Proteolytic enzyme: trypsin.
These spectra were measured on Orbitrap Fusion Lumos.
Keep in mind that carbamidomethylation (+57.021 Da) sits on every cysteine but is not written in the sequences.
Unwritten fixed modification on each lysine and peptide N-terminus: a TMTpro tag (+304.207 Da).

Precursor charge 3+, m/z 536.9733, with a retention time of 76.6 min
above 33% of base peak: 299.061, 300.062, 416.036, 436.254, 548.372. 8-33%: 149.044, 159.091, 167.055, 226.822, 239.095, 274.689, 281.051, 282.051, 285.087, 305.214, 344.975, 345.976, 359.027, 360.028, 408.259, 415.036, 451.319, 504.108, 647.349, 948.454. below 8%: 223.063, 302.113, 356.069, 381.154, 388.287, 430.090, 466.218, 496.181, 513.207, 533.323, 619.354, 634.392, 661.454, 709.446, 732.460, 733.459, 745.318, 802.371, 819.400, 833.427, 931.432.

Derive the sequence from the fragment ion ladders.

The precursor at m/z 536.9733 with charge 3+ has a neutral mass of 1607.898 Da.

y ions in order from the C-terminus, measured from water plus a proton (19.018):
y1 451.319: +432.301 = K(+304.21)
y2 548.372: +97.053 = P
y3 661.454: +113.082 = L/I
Taking the last y ion from MH+ leaves 947.45 = an unassigned stretch

Series: b; read from: N-terminus; start: a proton (1.007):
b1 436.254: +435.247 = M with the terminal +304.21
b3 647.349: +211.095 = tentatively N + P, order unknown
b4 833.427: +186.078 = W
b5 948.454: +115.027 = D
Remainder from the last b ion to MH+ minus water: 642.44 = an unassigned stretch

Combined: M(211.095 Da)WDLPK. These steps give only the mass of each gap. L = Leu or Ile.

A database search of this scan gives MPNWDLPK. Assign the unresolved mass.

The gap of 211.095 is PN, calculated 211.096.
Calculated mass 1607.899 Da; observed 1607.898 Da.

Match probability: 99%
Peak labels:
| m/z | ion |
|---|---|
| 159.091 | immonium W |
| 274.689 | y2++ |
| 305.214 | tag ion |
| 408.259 | a1 |
| 436.254 | b1 |
| 451.319 | y1 |
| 513.207 | int. PNWD |
| 548.372 | y2 |
| 619.354 | a3 |
| 647.349 | b3 |
| 661.454 | y3 |
| 833.427 | b4 |
| 931.432 | b5-NH3 |
| 948.454 | b5 |